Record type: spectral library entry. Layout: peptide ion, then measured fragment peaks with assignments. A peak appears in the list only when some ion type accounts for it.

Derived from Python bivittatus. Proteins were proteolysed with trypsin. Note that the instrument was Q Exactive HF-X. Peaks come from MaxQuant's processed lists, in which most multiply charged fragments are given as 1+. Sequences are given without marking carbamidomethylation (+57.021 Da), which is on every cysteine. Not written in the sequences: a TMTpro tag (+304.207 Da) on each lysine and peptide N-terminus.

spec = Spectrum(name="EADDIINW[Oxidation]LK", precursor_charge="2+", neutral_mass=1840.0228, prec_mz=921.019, peak_list=[
    (305.215,35,"cleaved tag"),
    (406.262,6,"a(1)"),
    (434.257,22,"b(1)"),
    (451.320,100,"y(1)"),
    (505.295,7,"b(2)"),
    (564.404,14,"y(2)"),
    (620.323,17,"b(3)"),
    (735.348,60,"b(4)"),
    (748.468,58,"y(3)-H2O"),
    (766.478,7,"y(3)"),
    (848.433,41,"b(5)"),
    (862.510,6,"y(4)-H2O"),
    (880.523,22,"y(4)"),
    (961.515,35,"b(6)"),
    (993.605,9,"y(5)"),
    (1047.561,4,"a(7)"),
    (1075.559,30,"b(7)"),
    (1106.692,7,"y(6)"),
    (1221.718,8,"y(7)"),
    (1277.636,13,"b(8)"),
    (1390.713,9,"b(9)"),
    (1407.782,5,"y(9)"),
    (1841.026,83,"prec")
])
Match probability: 0.90